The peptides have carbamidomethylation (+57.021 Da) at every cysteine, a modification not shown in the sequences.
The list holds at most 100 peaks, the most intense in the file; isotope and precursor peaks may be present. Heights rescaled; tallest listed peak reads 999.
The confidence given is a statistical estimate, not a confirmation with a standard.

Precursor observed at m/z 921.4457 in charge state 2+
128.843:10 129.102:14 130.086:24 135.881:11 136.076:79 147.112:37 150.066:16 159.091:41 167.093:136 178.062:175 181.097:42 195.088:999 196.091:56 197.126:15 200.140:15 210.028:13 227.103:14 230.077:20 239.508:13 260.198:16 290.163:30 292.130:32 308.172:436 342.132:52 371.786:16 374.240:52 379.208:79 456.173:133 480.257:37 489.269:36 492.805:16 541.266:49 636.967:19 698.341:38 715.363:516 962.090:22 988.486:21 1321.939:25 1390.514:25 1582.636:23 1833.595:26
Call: GHIATM(+15.99)LNSWPEDNIK (0.99)
Mods: oxidation on M6
Error: -0.5 ppm
Matched intensity: 81%
Bond coverage: 9 of 15
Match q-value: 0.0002
Source protein: NADP-dependent malic enzyme, mitochondrial (Me3, Q8BMF3)
Residues: 166-181
Organism: Mus musculus
Stretches of unproven order: G1-H2, M6-W10, P11-E12
Ion assignments: y1 at 147.11; y2 at 260.20; y3 at 374.24; y4 at 489.27; y6 at 715.36; b2 at 195.09; b3 at 308.17; b4 at 379.21; b5 at 480.26; y1-H2O at 129.10; y1-NH3 at 130.09; y6-NH3 at 698.34; b3-H2O at 290.16; a2 at 167.09; internal PE at 227.10; internal DN at 230.08; internal PED at 342.13; internal PEDN at 456.17; imm. W at 159.09; b2 13C at 196.09

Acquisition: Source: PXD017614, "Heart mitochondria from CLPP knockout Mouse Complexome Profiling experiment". The sample was sourced from Mus musculus. Proteins were proteolysed with trypsin. The instrument used was Q Exactive. Where isotope peaks gave a fragment's charge, it was converted to its singly charged m/z.